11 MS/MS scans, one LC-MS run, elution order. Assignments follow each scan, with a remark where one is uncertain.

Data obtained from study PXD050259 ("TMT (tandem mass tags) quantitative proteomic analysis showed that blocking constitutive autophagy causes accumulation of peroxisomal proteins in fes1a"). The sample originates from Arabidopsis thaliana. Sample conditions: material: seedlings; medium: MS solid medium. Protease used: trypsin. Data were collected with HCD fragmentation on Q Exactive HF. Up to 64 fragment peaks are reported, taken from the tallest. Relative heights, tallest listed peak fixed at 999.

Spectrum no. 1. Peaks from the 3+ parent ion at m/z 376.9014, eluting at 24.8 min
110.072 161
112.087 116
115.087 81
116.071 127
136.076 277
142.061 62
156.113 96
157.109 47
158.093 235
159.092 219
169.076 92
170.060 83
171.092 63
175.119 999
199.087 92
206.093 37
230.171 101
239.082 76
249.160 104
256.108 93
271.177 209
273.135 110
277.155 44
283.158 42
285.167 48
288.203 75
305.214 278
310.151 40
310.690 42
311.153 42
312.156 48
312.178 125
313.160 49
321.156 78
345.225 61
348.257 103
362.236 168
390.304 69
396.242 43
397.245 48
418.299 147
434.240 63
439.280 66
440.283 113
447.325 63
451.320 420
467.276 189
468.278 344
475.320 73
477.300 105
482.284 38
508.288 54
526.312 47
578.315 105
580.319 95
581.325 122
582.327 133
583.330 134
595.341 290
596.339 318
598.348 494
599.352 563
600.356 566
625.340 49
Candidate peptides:
* [+304.2071]-IDIHGIR as its M+1 isotope - 0.55
* [+304.2071]-IVEHAVR as its M+1 isotope - 0.15
* another sequence or form - 0.30
Another sequence also explains some of the peaks.
Neutral mass: 1127.682 Da (M+1 peak)
Peaks accounted for (best match):
110.072 161 imm. H
112.087 116 imm. R-NH3
115.087 81 unassigned
116.071 127 unassigned
136.076 277 unassigned
142.061 62 unassigned
156.113 96 unassigned
157.109 47 y1-H2O
158.093 235 y1-NH3
159.092 219 unassigned
169.076 92 unassigned
170.060 83 unassigned
171.092 63 unassigned
175.119 999 y1
199.087 92 unassigned
206.093 37 unassigned
230.171 101 unassigned
239.082 76 unassigned
249.160 104 unassigned
256.108 93 unassigned
271.177 209 y2-NH3
273.135 110 unassigned
277.155 44 unassigned
283.158 42 unassigned
285.167 48 unassigned
288.203 75 y2
305.214 278 tag ion
310.151 40 unassigned
310.690 42 unassigned
311.153 42 unassigned
312.156 48 unassigned
312.178 125 unassigned
313.160 49 unassigned
321.156 78 unassigned
345.225 61 y3
348.257 103 unassigned
362.236 168 unassigned
390.304 69 a1
396.242 43 unassigned
397.245 48 unassigned
418.299 147 b1
434.240 63 unassigned
439.280 66 unassigned
440.283 113 unassigned
447.325 63 unassigned
451.320 420 unassigned
467.276 189 unassigned
468.278 344 unassigned
475.320 73 unassigned
477.300 105 unassigned
482.284 38 y4
508.288 54 unassigned
526.312 47 unassigned
578.315 105 unassigned
580.319 95 unassigned
581.325 122 unassigned
582.327 133 unassigned
583.330 134 unassigned
595.341 290 unassigned
596.339 318 unassigned
598.348 494 unassigned
599.352 563 unassigned
600.356 566 unassigned
625.340 49 unassigned

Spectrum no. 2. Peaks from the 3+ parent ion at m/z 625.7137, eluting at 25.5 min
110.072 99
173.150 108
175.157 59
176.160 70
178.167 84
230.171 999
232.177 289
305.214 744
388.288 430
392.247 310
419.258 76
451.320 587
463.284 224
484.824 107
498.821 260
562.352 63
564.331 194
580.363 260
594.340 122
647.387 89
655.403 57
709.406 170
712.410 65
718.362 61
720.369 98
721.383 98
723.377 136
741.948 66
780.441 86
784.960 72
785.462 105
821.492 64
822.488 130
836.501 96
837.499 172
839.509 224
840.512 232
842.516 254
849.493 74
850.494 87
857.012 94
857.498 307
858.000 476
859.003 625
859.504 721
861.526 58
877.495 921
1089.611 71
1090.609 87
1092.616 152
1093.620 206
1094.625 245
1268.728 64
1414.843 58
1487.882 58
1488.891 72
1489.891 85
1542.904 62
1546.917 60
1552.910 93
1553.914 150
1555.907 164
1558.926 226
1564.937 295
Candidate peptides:
* [+304.2071]-SATK[+304.2071]PAEEK[+304.2071] as its M+2 isotope - 0.99
Neutral mass: 1874.119 Da (M+2 peak)
Peaks accounted for:
110.072 99 unassigned
173.150 108 unassigned
175.157 59 unassigned
176.160 70 unassigned
178.167 84 unassigned
230.171 999 unassigned
232.177 289 unassigned
305.214 744 tag ion
388.288 430 unassigned
392.247 310 b1
419.258 76 unassigned
451.320 587 y1
463.284 224 b2
484.824 107 unassigned
498.821 260 b4^2
562.352 63 y2-H2O
564.331 194 b3
580.363 260 y2
594.340 122 unassigned
647.387 89 b7^2
655.403 57 y6^2
709.406 170 y3
712.410 65 unassigned
718.362 61 unassigned
720.369 98 unassigned
721.383 98 unassigned
723.377 136 unassigned
741.948 66 unassigned
780.441 86 y4
784.960 72 unassigned
785.462 105 unassigned
821.492 64 unassigned
822.488 130 unassigned
836.501 96 unassigned
837.499 172 unassigned
839.509 224 unassigned
840.512 232 unassigned
842.516 254 unassigned
849.493 74 unassigned
850.494 87 unassigned
857.012 94 unassigned
857.498 307 unassigned
858.000 476 unassigned
859.003 625 unassigned
859.504 721 unassigned
861.526 58 unassigned
877.495 921 y5
1089.611 71 unassigned
1090.609 87 unassigned
1092.616 152 unassigned
1093.620 206 unassigned
1094.625 245 unassigned
1268.728 64 unassigned
1414.843 58 unassigned
1487.882 58 unassigned
1488.891 72 unassigned
1489.891 85 unassigned
1542.904 62 unassigned
1546.917 60 unassigned
1552.910 93 unassigned
1553.914 150 unassigned
1555.907 164 unassigned
1558.926 226 unassigned
1564.937 295 unassigned

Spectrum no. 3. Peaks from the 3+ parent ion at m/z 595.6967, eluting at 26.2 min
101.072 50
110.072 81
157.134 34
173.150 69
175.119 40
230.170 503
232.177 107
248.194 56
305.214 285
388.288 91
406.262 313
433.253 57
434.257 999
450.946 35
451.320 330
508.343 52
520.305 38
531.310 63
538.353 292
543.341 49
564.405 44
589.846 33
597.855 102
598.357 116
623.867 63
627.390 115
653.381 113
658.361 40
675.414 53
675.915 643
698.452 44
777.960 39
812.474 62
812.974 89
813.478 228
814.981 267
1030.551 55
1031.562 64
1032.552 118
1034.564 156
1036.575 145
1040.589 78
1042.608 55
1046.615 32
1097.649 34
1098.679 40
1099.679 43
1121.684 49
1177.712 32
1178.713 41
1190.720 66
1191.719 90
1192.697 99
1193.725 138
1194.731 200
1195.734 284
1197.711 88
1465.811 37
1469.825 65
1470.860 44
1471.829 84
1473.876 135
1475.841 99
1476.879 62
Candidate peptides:
* [+304.2071]-EPPAK[+304.2071]DSK[+304.2071] as its M+1 isotope - 0.99
Protein: D-3-phosphoglycerate dehydrogenase 1, chloroplastic (PGDH1, O49485) | Species: Arabidopsis thaliana | Neutral mass: 1784.068 Da (M+1 peak)
Peaks accounted for:
101.072 50 unassigned
110.072 81 unassigned
157.134 34 unassigned
173.150 69 unassigned
175.119 40 unassigned
230.170 503 unassigned
232.177 107 unassigned
248.194 56 unassigned
305.214 285 tag ion
388.288 91 unassigned
406.262 313 a1
433.253 57 unassigned
434.257 999 b1
450.946 35 y7^3
451.320 330 y1
508.343 52 unassigned
520.305 38 unassigned
531.310 63 b2
538.353 292 y2
543.341 49 y4^2
564.405 44 unassigned
589.846 33 unassigned
597.855 102 unassigned
598.357 116 unassigned
623.867 63 b6^2
627.390 115 y6^2
653.381 113 y3
658.361 40 unassigned
675.414 53 unassigned
675.915 643 y7^2
698.452 44 internal PPAK[+304.2071]
777.960 39 unassigned
812.474 62 unassigned
812.974 89 unassigned
813.478 228 internal PPAK[+304.2071]D
814.981 267 unassigned
1030.551 55 unassigned
1031.562 64 unassigned
1032.552 118 unassigned
1034.564 156 unassigned
1036.575 145 unassigned
1040.589 78 unassigned
1042.608 55 unassigned
1046.615 32 unassigned
1097.649 34 unassigned
1098.679 40 unassigned
1099.679 43 unassigned
1121.684 49 unassigned
1177.712 32 unassigned
1178.713 41 unassigned
1190.720 66 unassigned
1191.719 90 unassigned
1192.697 99 unassigned
1193.725 138 unassigned
1194.731 200 unassigned
1195.734 284 unassigned
1197.711 88 unassigned
1465.811 37 unassigned
1469.825 65 unassigned
1470.860 44 unassigned
1471.829 84 unassigned
1473.876 135 unassigned
1475.841 99 unassigned
1476.879 62 unassigned

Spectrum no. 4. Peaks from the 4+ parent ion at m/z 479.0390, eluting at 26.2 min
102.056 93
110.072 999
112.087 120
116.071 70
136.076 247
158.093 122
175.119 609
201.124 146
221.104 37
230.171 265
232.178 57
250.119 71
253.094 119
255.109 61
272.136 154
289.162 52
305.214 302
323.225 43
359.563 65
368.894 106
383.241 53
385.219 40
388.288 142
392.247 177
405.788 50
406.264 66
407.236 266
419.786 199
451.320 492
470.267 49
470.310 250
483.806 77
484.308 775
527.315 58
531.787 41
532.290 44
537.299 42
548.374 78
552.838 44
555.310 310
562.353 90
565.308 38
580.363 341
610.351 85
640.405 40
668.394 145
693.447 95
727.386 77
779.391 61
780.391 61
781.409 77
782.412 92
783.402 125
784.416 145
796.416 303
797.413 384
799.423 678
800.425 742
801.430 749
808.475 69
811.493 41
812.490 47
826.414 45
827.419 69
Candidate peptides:
* [+304.2071]-TK[+304.2071]EHDIEK[+304.2071] as its M+1 isotope - 0.99
Neutral mass: 1912.127 Da (M+1 peak)
Peaks accounted for:
102.056 93 imm. E
110.072 999 imm. H
112.087 120 unassigned
116.071 70 unassigned
136.076 247 unassigned
158.093 122 unassigned
175.119 609 unassigned
201.124 146 unassigned
221.104 37 unassigned
230.171 265 unassigned
232.178 57 unassigned
250.119 71 unassigned
253.094 119 unassigned
255.109 61 unassigned
272.136 154 unassigned
289.162 52 unassigned
305.214 302 tag ion
323.225 43 unassigned
359.563 65 unassigned
368.894 106 b4^3
383.241 53 unassigned
385.219 40 unassigned
388.288 142 unassigned
392.247 177 unassigned
405.788 50 unassigned
406.264 66 b1
407.236 266 b5^3
419.786 199 b2^2
451.320 492 y1
470.267 49 unassigned
470.310 250 unassigned
483.806 77 unassigned
484.308 775 b3^2
527.315 58 unassigned
531.787 41 unassigned
532.290 44 unassigned
537.299 42 unassigned
548.374 78 unassigned
552.838 44 b4^2
555.310 310 unassigned
562.353 90 y2-H2O
565.308 38 unassigned
580.363 341 y2
610.351 85 b5^2
640.405 40 unassigned
668.394 145 unassigned
693.447 95 y3
727.386 77 unassigned
779.391 61 unassigned
780.391 61 unassigned
781.409 77 unassigned
782.412 92 unassigned
783.402 125 unassigned
784.416 145 unassigned
796.416 303 unassigned
797.413 384 unassigned
799.423 678 unassigned
800.425 742 unassigned
801.430 749 unassigned
808.475 69 y4
811.493 41 unassigned
812.490 47 unassigned
826.414 45 unassigned
827.419 69 unassigned

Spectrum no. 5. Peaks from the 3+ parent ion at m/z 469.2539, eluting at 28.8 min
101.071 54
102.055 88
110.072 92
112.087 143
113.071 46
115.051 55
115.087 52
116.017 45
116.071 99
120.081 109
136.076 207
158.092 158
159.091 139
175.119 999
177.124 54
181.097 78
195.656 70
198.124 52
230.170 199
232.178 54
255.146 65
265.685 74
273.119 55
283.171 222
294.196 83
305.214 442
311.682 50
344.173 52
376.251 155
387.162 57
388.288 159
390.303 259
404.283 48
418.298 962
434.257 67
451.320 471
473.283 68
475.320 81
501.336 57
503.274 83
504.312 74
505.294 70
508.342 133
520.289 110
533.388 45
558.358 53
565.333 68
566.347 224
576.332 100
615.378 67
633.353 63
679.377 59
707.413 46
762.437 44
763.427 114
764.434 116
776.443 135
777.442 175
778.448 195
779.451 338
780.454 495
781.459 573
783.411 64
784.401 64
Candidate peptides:
* [+304.2071]-IM[+15.9949]GGC[+57.0215]DK[+304.2071] as its M+1 isotope - 0.99
Neutral mass: 1404.740 Da (M+1 peak)
Peaks accounted for:
101.071 54 unassigned
102.055 88 unassigned
110.072 92 unassigned
112.087 143 unassigned
113.071 46 unassigned
115.051 55 unassigned
115.087 52 unassigned
116.017 45 unassigned
116.071 99 unassigned
120.081 109 unassigned
136.076 207 unassigned
158.092 158 unassigned
159.091 139 unassigned
175.119 999 unassigned
177.124 54 unassigned
181.097 78 unassigned
195.656 70 unassigned
198.124 52 unassigned
230.170 199 unassigned
232.178 54 unassigned
255.146 65 unassigned
265.685 74 unassigned
273.119 55 unassigned
283.171 222 unassigned
294.196 83 unassigned
305.214 442 tag ion
311.682 50 unassigned
344.173 52 unassigned
376.251 155 unassigned
387.162 57 unassigned
388.288 159 unassigned
390.303 259 a1
404.283 48 unassigned
418.298 962 b1
434.257 67 unassigned
451.320 471 y1
473.283 68 unassigned
475.320 81 unassigned
501.336 57 b2-CH4SO
503.274 83 unassigned
504.312 74 unassigned
505.294 70 unassigned
508.342 133 unassigned
520.289 110 unassigned
533.388 45 unassigned
558.358 53 b3-CH4SO
565.333 68 b2
566.347 224 y2
576.332 100 unassigned
615.378 67 b4-CH4SO
633.353 63 unassigned
679.377 59 b4
707.413 46 unassigned
762.437 44 unassigned
763.427 114 unassigned
764.434 116 unassigned
776.443 135 unassigned
777.442 175 unassigned
778.448 195 unassigned
779.451 338 unassigned
780.454 495 unassigned
781.459 573 unassigned
783.411 64 unassigned
784.401 64 unassigned

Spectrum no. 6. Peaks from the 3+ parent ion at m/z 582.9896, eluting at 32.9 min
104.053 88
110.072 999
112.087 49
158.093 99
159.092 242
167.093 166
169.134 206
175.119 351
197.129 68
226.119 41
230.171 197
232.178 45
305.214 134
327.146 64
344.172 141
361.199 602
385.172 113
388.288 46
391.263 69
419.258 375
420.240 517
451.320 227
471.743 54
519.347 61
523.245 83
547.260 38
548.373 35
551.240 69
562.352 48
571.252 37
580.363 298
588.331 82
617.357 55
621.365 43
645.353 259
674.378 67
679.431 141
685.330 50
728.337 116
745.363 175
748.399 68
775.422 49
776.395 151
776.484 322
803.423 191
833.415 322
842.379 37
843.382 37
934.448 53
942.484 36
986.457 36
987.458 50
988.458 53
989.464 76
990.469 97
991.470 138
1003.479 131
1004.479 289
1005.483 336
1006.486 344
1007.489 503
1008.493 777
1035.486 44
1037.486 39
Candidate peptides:
* [+304.2071]-DPAGMGHPVEK[+304.2071] as its M+1 isotope - 0.99
Neutral mass: 1745.947 Da (M+1 peak)
Peaks accounted for:
104.053 88 imm. M
110.072 999 imm. H
112.087 49 unassigned
158.093 99 unassigned
159.092 242 unassigned
167.093 166 unassigned
169.134 206 unassigned
175.119 351 unassigned
197.129 68 unassigned
226.119 41 internal PAG
230.171 197 unassigned
232.178 45 unassigned
305.214 134 tag ion
327.146 64 unassigned
344.172 141 unassigned
361.199 602 unassigned
385.172 113 unassigned
388.288 46 unassigned
391.263 69 unassigned
419.258 375 unassigned
420.240 517 b1
451.320 227 y1
471.743 54 unassigned
519.347 61 unassigned
523.245 83 unassigned
547.260 38 unassigned
548.373 35 unassigned
551.240 69 internal PAGMGH
562.352 48 y2-H2O
571.252 37 unassigned
580.363 298 y2
588.331 82 b3
617.357 55 a4
621.365 43 unassigned
645.353 259 b4
674.378 67 unassigned
679.431 141 y3
685.330 50 unassigned
728.337 116 unassigned
745.363 175 unassigned
748.399 68 a5
775.422 49 unassigned
776.395 151 b5
776.484 322 y4
803.423 191 unassigned
833.415 322 b6
842.379 37 unassigned
843.382 37 unassigned
934.448 53 unassigned
942.484 36 unassigned
986.457 36 unassigned
987.458 50 unassigned
988.458 53 unassigned
989.464 76 unassigned
990.469 97 unassigned
991.470 138 unassigned
1003.479 131 unassigned
1004.479 289 unassigned
1005.483 336 unassigned
1006.486 344 unassigned
1007.489 503 unassigned
1008.493 777 unassigned
1035.486 44 unassigned
1037.486 39 unassigned

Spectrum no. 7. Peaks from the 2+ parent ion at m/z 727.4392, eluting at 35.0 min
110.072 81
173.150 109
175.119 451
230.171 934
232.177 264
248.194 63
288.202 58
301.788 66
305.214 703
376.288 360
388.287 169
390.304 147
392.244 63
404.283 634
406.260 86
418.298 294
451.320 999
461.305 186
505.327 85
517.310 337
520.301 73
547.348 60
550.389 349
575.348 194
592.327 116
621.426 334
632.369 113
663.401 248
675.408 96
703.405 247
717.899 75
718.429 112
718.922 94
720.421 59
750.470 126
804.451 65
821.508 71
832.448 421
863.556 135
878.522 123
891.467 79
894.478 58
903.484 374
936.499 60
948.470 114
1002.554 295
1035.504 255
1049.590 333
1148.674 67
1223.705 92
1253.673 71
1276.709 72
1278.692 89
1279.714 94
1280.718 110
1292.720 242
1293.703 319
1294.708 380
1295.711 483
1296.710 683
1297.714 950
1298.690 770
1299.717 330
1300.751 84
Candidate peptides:
* [+304.2071]-VGNGAEAVK[+304.2071] as its M+1 isotope - 0.99
Neutral mass: 1452.864 Da (M+1 peak)
Peaks accounted for:
110.072 81 unassigned
173.150 109 unassigned
175.119 451 unassigned
230.171 934 unassigned
232.177 264 unassigned
248.194 63 unassigned
288.202 58 unassigned
301.788 66 unassigned
305.214 703 tag ion
376.288 360 a1
388.287 169 unassigned
390.304 147 unassigned
392.244 63 unassigned
404.283 634 b1
406.260 86 unassigned
418.298 294 unassigned
451.320 999 y1
461.305 186 b2
505.327 85 unassigned
517.310 337 unassigned
520.301 73 unassigned
547.348 60 a3
550.389 349 y2
575.348 194 b3
592.327 116 unassigned
621.426 334 y3
632.369 113 b4
663.401 248 unassigned
675.408 96 a5
703.405 247 b5
717.899 75 unassigned
718.429 112 p-NH3^2
718.922 94 unassigned
720.421 59 unassigned
750.470 126 y4
804.451 65 a6
821.508 71 y5
832.448 421 b6
863.556 135 unassigned
878.522 123 y6
891.467 79 unassigned
894.478 58 unassigned
903.484 374 b7
936.499 60 unassigned
948.470 114 unassigned
1002.554 295 b8
1035.504 255 unassigned
1049.590 333 y8
1148.674 67 unassigned
1223.705 92 unassigned
1253.673 71 unassigned
1276.709 72 unassigned
1278.692 89 unassigned
1279.714 94 unassigned
1280.718 110 unassigned
1292.720 242 unassigned
1293.703 319 unassigned
1294.708 380 unassigned
1295.711 483 unassigned
1296.710 683 unassigned
1297.714 950 unassigned
1298.690 770 unassigned
1299.717 330 unassigned
1300.751 84 unassigned

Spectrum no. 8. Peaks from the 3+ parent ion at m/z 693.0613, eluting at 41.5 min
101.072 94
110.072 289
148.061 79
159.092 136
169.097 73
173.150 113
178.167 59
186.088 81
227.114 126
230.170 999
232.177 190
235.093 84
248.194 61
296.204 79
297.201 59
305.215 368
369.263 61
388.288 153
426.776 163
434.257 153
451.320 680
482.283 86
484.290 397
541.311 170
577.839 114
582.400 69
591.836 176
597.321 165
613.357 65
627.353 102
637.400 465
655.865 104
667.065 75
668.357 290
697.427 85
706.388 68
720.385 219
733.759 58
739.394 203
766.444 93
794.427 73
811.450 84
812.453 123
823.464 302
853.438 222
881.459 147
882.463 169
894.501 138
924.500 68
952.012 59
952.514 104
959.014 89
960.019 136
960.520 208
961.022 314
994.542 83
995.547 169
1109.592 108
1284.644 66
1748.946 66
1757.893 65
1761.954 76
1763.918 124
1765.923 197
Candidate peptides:
* [+304.2071]-K[+304.2071]DDNTAGEWK[+304.2071] as its M+1 isotope - 0.99
Neutral mass: 2076.162 Da (M+1 peak)
Peaks accounted for:
101.072 94 unassigned
110.072 289 unassigned
148.061 79 unassigned
159.092 136 imm. W
169.097 73 unassigned
173.150 113 unassigned
178.167 59 unassigned
186.088 81 unassigned
227.114 126 unassigned
230.170 999 unassigned
232.177 190 unassigned
235.093 84 unassigned
248.194 61 unassigned
296.204 79 unassigned
297.201 59 unassigned
305.215 368 tag ion
369.263 61 b1^2
388.288 153 unassigned
426.776 163 b2^2
434.257 153 unassigned
451.320 680 y1
482.283 86 unassigned
484.290 397 b3^2
541.311 170 b4^2
577.839 114 unassigned
582.400 69 unassigned
591.836 176 b5^2
597.321 165 unassigned
613.357 65 unassigned
627.353 102 b6^2
637.400 465 y2
655.865 104 b7^2
667.065 75 unassigned
668.357 290 unassigned
697.427 85 unassigned
706.388 68 unassigned
720.385 219 b8^2
733.759 58 unassigned
739.394 203 unassigned
766.444 93 y3
794.427 73 unassigned
811.450 84 unassigned
812.453 123 unassigned
823.464 302 y4
853.438 222 unassigned
881.459 147 unassigned
882.463 169 unassigned
894.501 138 y5
924.500 68 unassigned
952.012 59 unassigned
952.514 104 unassigned
959.014 89 unassigned
960.019 136 unassigned
960.520 208 unassigned
961.022 314 unassigned
994.542 83 unassigned
995.547 169 y6
1109.592 108 y7
1284.644 66 unassigned
1748.946 66 unassigned
1757.893 65 unassigned
1761.954 76 unassigned
1763.918 124 unassigned
1765.923 197 unassigned

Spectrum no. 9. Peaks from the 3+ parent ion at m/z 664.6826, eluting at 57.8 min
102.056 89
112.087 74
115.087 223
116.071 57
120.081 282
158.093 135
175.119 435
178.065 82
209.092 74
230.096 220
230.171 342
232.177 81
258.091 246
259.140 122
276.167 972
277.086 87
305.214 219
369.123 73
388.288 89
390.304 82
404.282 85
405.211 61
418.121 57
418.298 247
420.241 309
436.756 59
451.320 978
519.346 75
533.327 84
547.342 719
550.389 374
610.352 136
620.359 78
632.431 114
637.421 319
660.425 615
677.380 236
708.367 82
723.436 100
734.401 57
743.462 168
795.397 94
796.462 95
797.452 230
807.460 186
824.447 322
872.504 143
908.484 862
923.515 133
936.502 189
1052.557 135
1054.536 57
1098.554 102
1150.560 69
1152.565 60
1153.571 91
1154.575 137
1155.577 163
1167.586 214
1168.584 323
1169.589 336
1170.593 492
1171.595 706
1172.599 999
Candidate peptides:
* [+304.2071]-LEIM[+15.9949]EPC[+57.0215]C[+57.0215]SVK[+304.2071] as its M+2 isotope - 0.99
Neutral mass: 1991.026 Da (M+2 peak)
Peaks accounted for:
102.056 89 imm. E
112.087 74 unassigned
115.087 223 unassigned
116.071 57 unassigned
120.081 282 unassigned
158.093 135 unassigned
175.119 435 unassigned
178.065 82 unassigned
209.092 74 unassigned
230.096 220 unassigned
230.171 342 unassigned
232.177 81 unassigned
258.091 246 unassigned
259.140 122 unassigned
276.167 972 unassigned
277.086 87 unassigned
305.214 219 tag ion
369.123 73 unassigned
388.288 89 unassigned
390.304 82 a1
404.282 85 unassigned
405.211 61 unassigned
418.121 57 internal PC[+57.0215]C[+57.0215]
418.298 247 b1
420.241 309 unassigned
436.756 59 unassigned
451.320 978 y1
519.346 75 a2
533.327 84 unassigned
547.342 719 b2
550.389 374 y2
610.352 136 unassigned
620.359 78 unassigned
632.431 114 a3
637.421 319 y3
660.425 615 b3
677.380 236 unassigned
708.367 82 unassigned
723.436 100 unassigned
734.401 57 unassigned
743.462 168 b4-CH4SO
795.397 94 unassigned
796.462 95 unassigned
797.452 230 y4
807.460 186 b4
824.447 322 unassigned
872.504 143 b5-CH4SO
908.484 862 unassigned
923.515 133 unassigned
936.502 189 b5
1052.557 135 unassigned
1054.536 57 y6
1098.554 102 unassigned
1150.560 69 unassigned
1152.565 60 unassigned
1153.571 91 unassigned
1154.575 137 unassigned
1155.577 163 unassigned
1167.586 214 unassigned
1168.584 323 unassigned
1169.589 336 unassigned
1170.593 492 unassigned
1171.595 706 unassigned
1172.599 999 unassigned

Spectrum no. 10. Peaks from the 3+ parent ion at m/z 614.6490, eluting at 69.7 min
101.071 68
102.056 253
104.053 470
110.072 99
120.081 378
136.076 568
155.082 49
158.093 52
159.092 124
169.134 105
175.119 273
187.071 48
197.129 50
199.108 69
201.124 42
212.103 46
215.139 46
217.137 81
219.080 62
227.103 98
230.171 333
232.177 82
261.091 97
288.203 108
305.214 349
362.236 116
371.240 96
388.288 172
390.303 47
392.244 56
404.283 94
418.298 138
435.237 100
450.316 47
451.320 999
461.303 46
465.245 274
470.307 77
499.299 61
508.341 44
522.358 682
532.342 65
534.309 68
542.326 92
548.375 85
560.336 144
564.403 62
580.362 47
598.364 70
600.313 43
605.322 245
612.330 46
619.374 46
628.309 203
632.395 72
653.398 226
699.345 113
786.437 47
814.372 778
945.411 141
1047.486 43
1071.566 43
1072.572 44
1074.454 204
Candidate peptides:
* [+304.2071]-C[+57.0215]YADMELMAK[+304.2071] as its M+2 isotope - 0.99
Neutral mass: 1840.925 Da (M+2 peak)
Peaks accounted for:
101.071 68 unassigned
102.056 253 imm. E
104.053 470 imm. M
110.072 99 unassigned
120.081 378 unassigned
136.076 568 imm. Y
155.082 49 unassigned
158.093 52 unassigned
159.092 124 unassigned
169.134 105 unassigned
175.119 273 unassigned
187.071 48 internal AD
197.129 50 unassigned
199.108 69 unassigned
201.124 42 unassigned
212.103 46 unassigned
215.139 46 unassigned
217.137 81 unassigned
219.080 62 unassigned
227.103 98 unassigned
230.171 333 unassigned
232.177 82 unassigned
261.091 97 internal ME
288.203 108 unassigned
305.214 349 tag ion
362.236 116 unassigned
371.240 96 unassigned
388.288 172 unassigned
390.303 47 unassigned
392.244 56 unassigned
404.283 94 unassigned
418.298 138 unassigned
435.237 100 unassigned
450.316 47 unassigned
451.320 999 y1
461.303 46 unassigned
465.245 274 b1
470.307 77 unassigned
499.299 61 unassigned
508.341 44 unassigned
522.358 682 y2
532.342 65 unassigned
534.309 68 unassigned
542.326 92 unassigned
548.375 85 unassigned
560.336 144 unassigned
564.403 62 unassigned
580.362 47 unassigned
598.364 70 unassigned
600.313 43 a2
605.322 245 unassigned
612.330 46 unassigned
619.374 46 unassigned
628.309 203 b2
632.395 72 unassigned
653.398 226 y3
699.345 113 b3
786.437 47 unassigned
814.372 778 b4
945.411 141 b5
1047.486 43 unassigned
1071.566 43 unassigned
1072.572 44 unassigned
1074.454 204 b6

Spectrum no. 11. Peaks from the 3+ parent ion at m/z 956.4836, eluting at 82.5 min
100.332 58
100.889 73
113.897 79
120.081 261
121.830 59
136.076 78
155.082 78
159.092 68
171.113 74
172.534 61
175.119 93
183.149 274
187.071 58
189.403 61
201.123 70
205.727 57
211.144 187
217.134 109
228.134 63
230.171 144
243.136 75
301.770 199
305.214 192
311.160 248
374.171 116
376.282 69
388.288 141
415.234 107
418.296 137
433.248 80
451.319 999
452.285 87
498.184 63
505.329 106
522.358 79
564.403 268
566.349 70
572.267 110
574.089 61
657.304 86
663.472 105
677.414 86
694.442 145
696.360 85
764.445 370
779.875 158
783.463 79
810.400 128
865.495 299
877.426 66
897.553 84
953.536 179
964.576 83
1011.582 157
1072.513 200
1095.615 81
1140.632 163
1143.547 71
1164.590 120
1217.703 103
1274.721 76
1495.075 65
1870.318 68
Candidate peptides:
* [+304.2071]-FEDNFDATSNLNVMVTPTDK[+304.2071] as its M+1 isotope - 0.60
* [+304.2071]-FEDNFDATSNLN[+0.9840]VMVTPTDK[+304.2071] - 0.30
* [+304.2071]-FEDNFDATSN[+0.9840]LNVMVTPTDK[+304.2071] - 0.05
The 1 Da shift has two readings: isotope or deamidation.
Protein: Oxygen-evolving enhancer protein 2-1, chloroplastic (PSBP1, Q42029) | Species: Arabidopsis thaliana | Neutral mass: 2866.429 Da (M+1 peak)
Peaks accounted for (best match):
100.332 58 unassigned
100.889 73 unassigned
113.897 79 unassigned
120.081 261 imm. F
121.830 59 unassigned
136.076 78 unassigned
155.082 78 unassigned
159.092 68 unassigned
171.113 74 unassigned
172.534 61 unassigned
175.119 93 unassigned
183.149 274 unassigned
187.071 58 unassigned
189.403 61 unassigned
201.123 70 unassigned
205.727 57 unassigned
211.144 187 unassigned
217.134 109 unassigned
228.134 63 unassigned
230.171 144 unassigned
243.136 75 unassigned
301.770 199 unassigned
305.214 192 tag ion
311.160 248 unassigned
374.171 116 internal ATSN
376.282 69 unassigned
388.288 141 unassigned
415.234 107 unassigned
418.296 137 unassigned
433.248 80 y5^2
451.319 999 y1
452.285 87 b1
498.184 63 unassigned
505.329 106 unassigned
522.358 79 unassigned
564.403 268 unassigned
566.349 70 y2
572.267 110 unassigned
574.089 61 unassigned
657.304 86 unassigned
663.472 105 unassigned
677.414 86 unassigned
694.442 145 unassigned
696.360 85 b3
764.445 370 y4
779.875 158 unassigned
783.463 79 unassigned
810.400 128 b4
865.495 299 y5
877.426 66 unassigned
897.553 84 unassigned
953.536 179 unassigned
964.576 83 y6
1011.582 157 unassigned
1072.513 200 unassigned
1095.615 81 y7
1140.632 163 unassigned
1143.547 71 b7
1164.590 120 unassigned
1217.703 103 unassigned
1274.721 76 unassigned
1495.075 65 unassigned
1870.318 68 unassigned